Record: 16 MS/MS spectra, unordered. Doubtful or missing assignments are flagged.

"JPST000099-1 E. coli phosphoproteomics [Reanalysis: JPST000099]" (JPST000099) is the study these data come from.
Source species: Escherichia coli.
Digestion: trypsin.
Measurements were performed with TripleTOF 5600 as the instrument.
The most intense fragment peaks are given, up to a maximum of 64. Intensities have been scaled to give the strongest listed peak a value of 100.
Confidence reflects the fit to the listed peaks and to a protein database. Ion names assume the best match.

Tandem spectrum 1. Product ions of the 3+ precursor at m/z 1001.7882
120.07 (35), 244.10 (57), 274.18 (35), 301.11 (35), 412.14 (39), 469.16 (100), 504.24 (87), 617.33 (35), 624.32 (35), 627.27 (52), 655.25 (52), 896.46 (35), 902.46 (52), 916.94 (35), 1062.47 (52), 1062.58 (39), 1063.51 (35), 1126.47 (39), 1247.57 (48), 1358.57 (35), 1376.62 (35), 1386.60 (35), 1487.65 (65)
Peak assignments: [(469.16, "b(5)"), (504.24, "y(4)"), (1487.65, "y(12)-NH3"), (655.25, "b(6)"), (902.46, "y(7)"), (1247.57, "y(10)"), (412.14, "b(4)"), (1126.47, "b(10)"), (617.33, "y(5)"), (1376.62, "y(11)")]
Putative peptide: [-17.0265]-QGDQGWQDEVLM[+15.9949]IQEGQC[+57.0215]WVIDDVR
Confidence: 90%
PTMs: cyclisation to pyroglutamate on the N-terminus, oxidation on M12 and carbamidomethylation on C18 | Precursor error: +8.4 ppm | Bonds covered: 9 of 24 | Stretches of unproven order: Q1-Q4, Q7-V10, L11-Q14, G16-C18, W19-V20, D22-R25

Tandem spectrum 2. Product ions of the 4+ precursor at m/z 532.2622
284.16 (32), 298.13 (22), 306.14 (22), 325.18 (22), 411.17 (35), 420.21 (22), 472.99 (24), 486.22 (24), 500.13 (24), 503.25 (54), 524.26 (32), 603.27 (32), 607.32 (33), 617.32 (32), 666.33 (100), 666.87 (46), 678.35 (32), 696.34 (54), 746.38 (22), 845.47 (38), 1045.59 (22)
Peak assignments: [(503.25, "y(5)-H3PO4"), (696.34, "b(7)"), (411.17, "b(4)"), (524.26, "b(5)"), (617.32, "y(12)-H3PO4(2+)"), (420.21, "y(4)"), (746.38, "y(7)-H3PO4")]
Putative peptide: SHDALTAVTSLSVDKT[+79.9663]SGEK
Confidence: 40%
Other possibilities: SHDALTAVTSLSVDKTS[+79.9663]GEK (20%); SHDALTAVTSLS[+79.9663]VDKTSGEK (15%); SHDALTAVTS[+79.9663]LSVDKTSGEK (10%)

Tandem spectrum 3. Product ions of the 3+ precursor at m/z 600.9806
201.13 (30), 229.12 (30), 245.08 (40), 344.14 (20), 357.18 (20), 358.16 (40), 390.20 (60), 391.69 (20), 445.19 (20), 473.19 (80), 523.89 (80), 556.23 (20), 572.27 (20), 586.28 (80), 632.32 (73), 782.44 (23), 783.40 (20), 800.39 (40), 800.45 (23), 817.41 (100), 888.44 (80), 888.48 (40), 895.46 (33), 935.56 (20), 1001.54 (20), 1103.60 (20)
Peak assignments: [(817.41, "y(7)"), (473.19, "b(4)"), (586.28, "b(5)"), (888.44, "y(8)"), (632.32, "y(5)"), (390.20, "y(3)"), (245.08, "int DE"), (358.16, "int LDE"), (800.39, "b(7)"), (229.12, "b(2)"), (344.14, "b(3)"), (357.18, "int ELN"), (445.19, "a(4)"), (1001.54, "y(9)")]
Putative peptide: DLDEIITIAGQELNEK
Confidence: 99%
PTMs: none | Precursor error: +2.6 ppm | Bonds covered: 9 of 15 | Stretches of unproven order: D1-L2, I6-T7, G10-Q11, E12-L13, N14-K16

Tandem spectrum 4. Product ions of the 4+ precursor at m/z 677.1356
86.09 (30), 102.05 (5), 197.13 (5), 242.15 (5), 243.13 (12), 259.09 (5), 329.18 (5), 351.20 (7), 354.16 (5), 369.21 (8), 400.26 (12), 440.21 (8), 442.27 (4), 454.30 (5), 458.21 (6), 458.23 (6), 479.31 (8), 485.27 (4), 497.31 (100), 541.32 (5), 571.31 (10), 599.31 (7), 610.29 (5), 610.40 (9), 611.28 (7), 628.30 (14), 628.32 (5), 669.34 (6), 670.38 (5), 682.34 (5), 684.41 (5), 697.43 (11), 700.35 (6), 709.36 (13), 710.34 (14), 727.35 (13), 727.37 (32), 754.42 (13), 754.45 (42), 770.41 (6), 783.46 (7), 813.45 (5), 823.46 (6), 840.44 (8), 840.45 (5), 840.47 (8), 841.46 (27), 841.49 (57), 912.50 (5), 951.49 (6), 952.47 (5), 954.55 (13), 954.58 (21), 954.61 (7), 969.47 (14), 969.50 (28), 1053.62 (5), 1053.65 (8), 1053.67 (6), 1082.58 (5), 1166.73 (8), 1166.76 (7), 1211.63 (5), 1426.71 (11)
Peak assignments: [(497.31, "y(5)"), (841.49, "y(9)"), (754.45, "y(8)"), (727.37, "b(6)"), (86.09, "immonium L/I"), (969.50, "b(8)"), (628.30, "b(5)"), (710.34, "b(6)-NH3"), (709.36, "b(6)-H2O"), (954.55, "y(10)"), (400.26, "y(4)"), (697.43, "y(7)"), (1426.71, "b(13)"), (610.40, "y(6)"), (369.21, "y(8)-NH3(2+)"), (1166.73, "y(12)"), (351.20, "int PPGV"), (611.28, "b(5)-NH3"), (823.46, "y(9)-H2O"), (951.49, "b(8)-H2O"), (242.15, "b(2)"), (329.18, "int SGAI"), (1082.58, "b(9)"), (1211.63, "b(10)"), (1053.62, "y(11)"), (354.16, "b(3)-NH3"), (840.45, "b(7)"), (952.47, "b(8)-NH3"), (610.29, "b(5)-H2O"), (485.27, "int LEIE")]
Putative peptide: QLEEQVLEIESGAILVISGSLPPGVK
Confidence: 99%
PTMs: none | Precursor error: +8.7 ppm | Bonds covered: 17 of 25 | Stretches of unproven order: Q1-L2, E3-Q5, S11-A13, P23-K26

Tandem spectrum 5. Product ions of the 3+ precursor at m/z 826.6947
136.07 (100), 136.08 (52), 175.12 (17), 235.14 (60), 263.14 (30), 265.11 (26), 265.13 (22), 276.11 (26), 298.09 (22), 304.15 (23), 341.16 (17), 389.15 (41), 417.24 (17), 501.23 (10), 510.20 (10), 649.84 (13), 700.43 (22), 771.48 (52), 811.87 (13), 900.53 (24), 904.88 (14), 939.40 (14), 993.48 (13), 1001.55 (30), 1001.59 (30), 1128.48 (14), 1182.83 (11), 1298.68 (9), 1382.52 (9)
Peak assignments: [(771.48, "y(7)"), (1001.55, "y(9)"), (263.14, "b(2)"), (900.53, "y(8)"), (700.43, "y(6)"), (175.12, "y(1)"), (649.84, "y(11)(2+)")]
Putative peptide: VYEY[+79.9663]NADSASC[+57.0215]HTEAGLILER
Confidence: 35%
Other possibilities: VYEYNADS[+79.9663]ASC[+57.0215]HTEAGLILER (30%); VYEYNADSAS[+79.9663]C[+57.0215]HTEAGLILER (20%)

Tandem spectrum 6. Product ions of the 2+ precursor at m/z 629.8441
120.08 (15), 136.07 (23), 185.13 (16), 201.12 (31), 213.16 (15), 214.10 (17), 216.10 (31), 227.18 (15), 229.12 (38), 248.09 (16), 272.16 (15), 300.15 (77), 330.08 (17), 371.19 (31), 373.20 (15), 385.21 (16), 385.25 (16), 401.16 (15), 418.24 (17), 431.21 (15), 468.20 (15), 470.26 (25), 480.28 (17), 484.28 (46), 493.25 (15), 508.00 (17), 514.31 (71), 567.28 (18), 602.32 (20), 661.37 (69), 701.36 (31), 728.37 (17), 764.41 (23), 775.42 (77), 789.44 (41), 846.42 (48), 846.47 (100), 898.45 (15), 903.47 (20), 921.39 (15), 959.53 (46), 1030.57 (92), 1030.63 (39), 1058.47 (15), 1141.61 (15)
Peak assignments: [(1030.57, "y(9)"), (300.15, "b(3)"), (775.42, "y(6)"), (514.31, "y(4)"), (661.37, "y(5)"), (484.28, "b(5)"), (959.53, "y(8)"), (229.12, "b(2)"), (201.12, "a(2)"), (480.28, "y(8)(2+)"), (728.37, "b(7)-NH3"), (385.21, "int EALA"), (120.08, "immonium F"), (272.16, "a(3)"), (1141.61, "y(10)-H2O")]
Putative peptide: VEALANFPIER
Confidence: 90%
PTMs: none | Precursor error: +1.5 ppm | Bonds covered: 5 of 10 | Stretches of unproven order: V1-E2, L4-A5, P8-R11

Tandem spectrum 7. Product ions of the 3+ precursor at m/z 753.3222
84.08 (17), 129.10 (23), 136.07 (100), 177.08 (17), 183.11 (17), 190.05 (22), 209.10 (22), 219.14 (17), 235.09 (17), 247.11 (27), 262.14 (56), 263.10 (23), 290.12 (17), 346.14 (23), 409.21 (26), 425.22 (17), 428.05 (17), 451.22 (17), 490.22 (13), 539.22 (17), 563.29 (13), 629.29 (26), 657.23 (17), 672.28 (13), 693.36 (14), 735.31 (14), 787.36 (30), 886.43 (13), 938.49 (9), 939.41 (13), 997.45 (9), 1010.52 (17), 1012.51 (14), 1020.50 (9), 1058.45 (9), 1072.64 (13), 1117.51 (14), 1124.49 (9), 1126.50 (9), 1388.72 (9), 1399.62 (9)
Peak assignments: [(136.07, "immonium Y"), (262.14, "y(2)"), (787.36, "y(7)"), (409.21, "y(3)"), (629.29, "y(5)"), (129.10, "y(1)-H2O"), (84.08, "immonium K-NH3"), (886.43, "y(8)"), (1126.50, "y(10)-NH3"), (997.45, "y(9)-H2O")]
Putative peptide: DGYT[+79.9663]FVSHQQEVGTGYFDK
Confidence: 40%
Other possibilities: DGYTFVS[+79.9663]HQQEVGTGYFDK (35%); DGY[+79.9663]TFVSHQQEVGTGYFDK (15%)

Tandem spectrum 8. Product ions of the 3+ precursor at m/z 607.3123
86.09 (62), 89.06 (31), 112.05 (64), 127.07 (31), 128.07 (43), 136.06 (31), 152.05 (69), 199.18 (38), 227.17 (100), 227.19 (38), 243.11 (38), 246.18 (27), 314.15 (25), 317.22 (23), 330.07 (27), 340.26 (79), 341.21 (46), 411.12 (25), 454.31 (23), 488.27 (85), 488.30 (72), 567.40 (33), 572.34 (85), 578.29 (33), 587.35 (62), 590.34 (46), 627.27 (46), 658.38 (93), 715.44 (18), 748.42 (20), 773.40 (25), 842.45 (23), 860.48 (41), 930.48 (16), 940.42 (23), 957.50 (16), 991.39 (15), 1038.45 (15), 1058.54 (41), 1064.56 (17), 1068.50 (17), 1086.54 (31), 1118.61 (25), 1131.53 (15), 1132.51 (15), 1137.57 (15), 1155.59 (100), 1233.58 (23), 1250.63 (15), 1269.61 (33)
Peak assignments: [(227.17, "b(2)"), (658.38, "y(7)"), (340.26, "b(3)"), (587.35, "y(6)"), (627.27, "y(12)(2+)"), (199.18, "a(2)"), (243.11, "int GNA"), (578.29, "y(12)-H3PO4(2+)"), (1269.61, "y(13)-H3PO4"), (246.18, "y(2)"), (773.40, "y(8)"), (317.22, "y(3)"), (454.31, "int LLIN"), (842.45, "y(9)-H3PO4"), (940.42, "y(9)"), (1233.58, "b(11)"), (1064.56, "b(10)-H3PO4")]
Putative peptide: ILLINPTDS[+79.9663]DAVGNAVK
Confidence: 75%
Other possibilities: ILLINPT[+79.9663]DSDAVGNAVK (20%)

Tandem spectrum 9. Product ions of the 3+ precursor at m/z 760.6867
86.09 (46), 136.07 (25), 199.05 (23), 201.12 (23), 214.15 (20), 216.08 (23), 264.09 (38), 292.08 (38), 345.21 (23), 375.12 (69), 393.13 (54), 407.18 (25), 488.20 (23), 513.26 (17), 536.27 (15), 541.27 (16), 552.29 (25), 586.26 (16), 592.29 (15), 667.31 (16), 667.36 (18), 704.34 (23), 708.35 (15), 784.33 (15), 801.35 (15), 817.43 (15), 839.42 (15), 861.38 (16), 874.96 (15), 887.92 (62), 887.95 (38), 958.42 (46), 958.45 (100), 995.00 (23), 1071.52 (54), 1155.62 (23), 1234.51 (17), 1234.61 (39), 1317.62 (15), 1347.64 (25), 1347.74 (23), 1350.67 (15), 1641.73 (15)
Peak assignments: [(958.45, "y(8)"), (375.12, "b(3)-H2O"), (887.92, "y(15)(2+)"), (393.13, "b(3)"), (1071.52, "y(9)"), (86.09, "immonium L/I"), (1234.61, "y(10)"), (264.09, "a(2)"), (292.08, "b(2)"), (136.07, "immonium Y"), (488.20, "b(4)-H2O"), (995.00, "y(17)(2+)"), (541.27, "int PSDQL"), (667.31, "y(5)"), (861.38, "y(7)"), (536.27, "y(9)(2+)"), (839.42, "y(14)(2+)")]
Putative peptide: C[+57.0215]MTIPSDQLYLPGHDYVDR
Confidence: 90%
PTMs: carbamidomethylation on C1 | Precursor error: +1.4 ppm | Bonds covered: 9 of 18 | Stretches of unproven order: C1-M2, S6-L9, G13-H14, D15-R19

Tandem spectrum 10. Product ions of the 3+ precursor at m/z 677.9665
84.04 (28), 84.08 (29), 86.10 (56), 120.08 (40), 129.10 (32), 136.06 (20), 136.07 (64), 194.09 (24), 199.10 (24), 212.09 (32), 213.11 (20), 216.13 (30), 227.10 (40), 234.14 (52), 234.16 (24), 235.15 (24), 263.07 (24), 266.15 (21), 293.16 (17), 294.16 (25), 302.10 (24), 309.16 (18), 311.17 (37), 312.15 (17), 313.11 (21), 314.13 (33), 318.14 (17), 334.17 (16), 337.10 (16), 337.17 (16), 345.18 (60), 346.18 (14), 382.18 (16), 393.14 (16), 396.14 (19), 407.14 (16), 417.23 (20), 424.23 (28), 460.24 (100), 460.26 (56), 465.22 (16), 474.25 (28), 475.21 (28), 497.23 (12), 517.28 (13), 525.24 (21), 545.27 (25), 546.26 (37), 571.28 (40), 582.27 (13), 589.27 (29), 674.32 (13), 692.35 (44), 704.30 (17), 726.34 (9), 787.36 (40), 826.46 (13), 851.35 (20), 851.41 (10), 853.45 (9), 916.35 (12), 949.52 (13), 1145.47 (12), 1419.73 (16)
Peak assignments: [(460.24, "y(4)"), (345.18, "y(3)-H2O"), (86.10, "immonium L/I"), (692.35, "b(6)-H2O"), (120.08, "immonium F"), (571.28, "y(5)-H2O"), (311.17, "b(3)-H2O"), (546.26, "b(5)-NH3"), (216.13, "y(2)-H2O"), (84.08, "immonium K-NH3"), (589.27, "y(5)"), (475.21, "b(4)-NH3"), (84.04, "immonium E-H2O"), (545.27, "b(5)-H2O"), (851.35, "y(7)"), (312.15, "b(3)-NH3"), (704.30, "y(6)"), (334.17, "int VYA"), (1145.47, "y(11)-CH4SO")]
Putative peptide: QTVYAFLGDGEM[+15.9949]DEPESK
Confidence: 60%

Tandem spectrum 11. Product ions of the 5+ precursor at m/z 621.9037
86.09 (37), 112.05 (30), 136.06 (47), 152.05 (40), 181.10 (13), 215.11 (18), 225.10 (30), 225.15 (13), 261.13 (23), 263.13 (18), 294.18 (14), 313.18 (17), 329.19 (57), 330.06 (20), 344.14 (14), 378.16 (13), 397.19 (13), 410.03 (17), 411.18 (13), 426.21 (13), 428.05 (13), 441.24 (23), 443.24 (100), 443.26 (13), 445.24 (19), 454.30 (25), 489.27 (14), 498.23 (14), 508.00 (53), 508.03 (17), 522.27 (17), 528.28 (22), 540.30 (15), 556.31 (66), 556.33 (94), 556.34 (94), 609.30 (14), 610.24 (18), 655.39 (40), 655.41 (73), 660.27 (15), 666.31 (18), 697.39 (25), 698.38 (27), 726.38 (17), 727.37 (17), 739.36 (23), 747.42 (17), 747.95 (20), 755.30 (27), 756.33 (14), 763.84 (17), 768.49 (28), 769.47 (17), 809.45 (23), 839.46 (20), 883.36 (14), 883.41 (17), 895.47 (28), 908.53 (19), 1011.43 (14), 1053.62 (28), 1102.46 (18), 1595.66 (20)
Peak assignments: [(443.24, "y(4)"), (556.33, "y(5)"), (329.19, "y(3)"), (655.39, "y(6)"), (225.10, "b(2)"), (1053.62, "y(10)"), (755.30, "b(6)"), (215.11, "y(2)-NH3"), (747.42, "y(14)(2+)"), (883.36, "b(7)"), (1011.43, "b(8)"), (426.21, "y(4)-NH3"), (378.16, "b(6)(2+)"), (411.18, "b(3)")]
Putative peptide: SHWSEQQQNNDNGSPTLEVDALVLNPGR
Confidence: 90%
PTMs: none | Precursor error: +8.8 ppm | Bonds covered: 11 of 27 | Stretches of unproven order: S1-H2, S4-Q6, N9-S14, P15-E18, V19-L22, P26-R28

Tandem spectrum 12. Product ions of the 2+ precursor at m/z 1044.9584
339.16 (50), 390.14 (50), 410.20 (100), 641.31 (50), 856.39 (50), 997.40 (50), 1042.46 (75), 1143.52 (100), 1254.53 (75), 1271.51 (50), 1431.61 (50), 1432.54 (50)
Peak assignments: [(1143.52, "y(9)"), (1042.46, "y(8)"), (856.39, "y(7)"), (641.31, "b(6)-NH3"), (1431.61, "y(11)")]
Putative peptide: [-17.0265]-QNLATFC[+57.0215]QTWDDENVHK
Confidence: 90%
PTMs: cyclisation to pyroglutamate on the N-terminus and carbamidomethylation on C7 | Precursor error: +0.7 ppm | Bonds covered: 4 of 16 | Stretches of unproven order: Q1-F6, C7-Q8, D11-K17

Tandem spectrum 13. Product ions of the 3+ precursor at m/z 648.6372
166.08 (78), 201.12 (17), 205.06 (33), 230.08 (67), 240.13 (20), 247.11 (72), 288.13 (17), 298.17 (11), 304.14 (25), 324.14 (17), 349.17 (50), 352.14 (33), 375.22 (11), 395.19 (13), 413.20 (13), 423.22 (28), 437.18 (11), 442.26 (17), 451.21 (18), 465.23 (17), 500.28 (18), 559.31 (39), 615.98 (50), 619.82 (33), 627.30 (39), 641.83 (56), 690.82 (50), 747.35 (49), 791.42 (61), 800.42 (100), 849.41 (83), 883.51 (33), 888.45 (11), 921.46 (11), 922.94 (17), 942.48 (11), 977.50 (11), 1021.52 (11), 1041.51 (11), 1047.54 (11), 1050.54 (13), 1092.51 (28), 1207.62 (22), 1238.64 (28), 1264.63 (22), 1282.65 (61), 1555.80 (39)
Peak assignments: [(800.42, "y(16)-H3PO4(2+)"), (849.41, "y(16)(2+)"), (166.08, "y(3)-H2O(2+)"), (247.11, "b(2)"), (1282.65, "y(13)-H3PO4"), (641.83, "y(13)-H3PO4(2+)"), (690.82, "y(13)(2+)"), (349.17, "y(3)"), (615.98, "p-H3PO4(3+)"), (747.35, "y(14)(2+)"), (559.31, "y(5)"), (627.30, "p-CH4SO(3+)"), (883.51, "y(8)"), (304.14, "b(3)"), (451.21, "b(4)"), (201.12, "int IS"), (442.26, "y(8)(2+)"), (922.94, "y(17)(2+)")]
Putative peptide: VM[+15.9949]GFIGGT[+79.9663]SDRPAPISDK
Confidence: 45%
Other possibilities: VM[+15.9949]GFIGGTS[+79.9663]DRPAPISDK (45%)

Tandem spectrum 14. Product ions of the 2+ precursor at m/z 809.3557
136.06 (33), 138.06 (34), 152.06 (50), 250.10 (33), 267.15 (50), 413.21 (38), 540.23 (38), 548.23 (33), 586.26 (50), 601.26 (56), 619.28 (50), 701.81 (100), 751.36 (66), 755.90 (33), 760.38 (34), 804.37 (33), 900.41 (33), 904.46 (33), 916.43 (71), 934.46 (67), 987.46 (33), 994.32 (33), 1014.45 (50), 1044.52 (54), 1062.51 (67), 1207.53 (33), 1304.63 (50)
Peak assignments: [(701.81, "y(14)(2+)"), (934.46, "y(10)"), (1062.51, "y(12)"), (601.26, "y(7)-H2O"), (1044.52, "y(12)-H2O"), (619.28, "y(7)"), (548.23, "y(6)")]
Putative peptide: GGTPY[+79.9663]GATTIAGGDGSR
Confidence: 60%
Other possibilities: GGT[+79.9663]PYGATTIAGGDGSR (30%)

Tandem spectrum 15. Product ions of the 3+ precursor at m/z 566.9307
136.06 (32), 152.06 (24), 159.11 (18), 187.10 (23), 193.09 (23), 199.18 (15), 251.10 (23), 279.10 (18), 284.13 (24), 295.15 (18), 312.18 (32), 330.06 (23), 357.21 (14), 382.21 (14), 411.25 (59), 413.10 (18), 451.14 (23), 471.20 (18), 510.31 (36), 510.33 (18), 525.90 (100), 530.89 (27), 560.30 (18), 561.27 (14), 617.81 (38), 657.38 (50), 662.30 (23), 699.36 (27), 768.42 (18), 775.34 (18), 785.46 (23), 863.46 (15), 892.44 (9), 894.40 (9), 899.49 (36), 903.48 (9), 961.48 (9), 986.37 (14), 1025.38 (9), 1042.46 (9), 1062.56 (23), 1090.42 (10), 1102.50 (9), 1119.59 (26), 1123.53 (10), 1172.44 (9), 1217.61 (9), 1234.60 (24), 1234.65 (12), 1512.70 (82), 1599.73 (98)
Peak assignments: [(1599.73, "y(13)"), (1512.70, "y(12)"), (411.25, "y(3)"), (657.38, "y(5)"), (617.81, "y(10)(2+)"), (510.31, "y(4)"), (899.49, "y(7)"), (312.18, "y(2)"), (1119.59, "y(9)"), (1234.60, "y(10)"), (785.46, "y(6)"), (187.10, "b(2)"), (1062.56, "y(8)"), (159.11, "a(2)"), (279.10, "int DY"), (295.15, "y(2)-NH3"), (560.30, "y(9)(2+)"), (768.42, "y(6)-NH3"), (561.27, "p-NH3(3+)"), (1025.38, "b(9)-NH3"), (1172.44, "b(10)-NH3")]
Putative peptide: VSDYDGYNQFVVHR
Confidence: 99%
PTMs: none | Precursor error: -5.6 ppm | Bonds covered: 11 of 13 | Stretches of unproven order: D3-Y4, H13-R14

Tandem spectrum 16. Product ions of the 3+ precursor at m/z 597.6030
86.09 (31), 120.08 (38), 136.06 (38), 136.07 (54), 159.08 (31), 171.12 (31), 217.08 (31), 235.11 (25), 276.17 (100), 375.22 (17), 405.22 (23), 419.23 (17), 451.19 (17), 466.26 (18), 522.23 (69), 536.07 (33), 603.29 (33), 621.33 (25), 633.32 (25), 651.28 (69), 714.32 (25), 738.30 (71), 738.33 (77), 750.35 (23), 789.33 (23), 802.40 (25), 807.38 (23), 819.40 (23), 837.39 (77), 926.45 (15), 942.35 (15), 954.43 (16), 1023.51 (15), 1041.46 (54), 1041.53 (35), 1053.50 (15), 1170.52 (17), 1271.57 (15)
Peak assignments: [(276.17, "y(2)"), (837.39, "y(7)"), (738.30, "y(6)"), (522.23, "y(4)"), (651.28, "y(5)"), (136.07, "immonium Y"), (1041.46, "y(9)"), (120.08, "immonium F"), (603.29, "b(6)-H2O"), (235.11, "int YA"), (789.33, "b(8)-H2O"), (750.35, "b(7)"), (1170.52, "y(10)"), (954.43, "b(9)"), (1053.50, "b(10)"), (1271.57, "y(11)")]
Putative peptide: AVYADTEGFVSEMDTR
Confidence: 90%
PTMs: none | Precursor error: +2.4 ppm | Bonds covered: 8 of 15 | Stretches of unproven order: A1-D5, G8-F9, M13-D14, T15-R16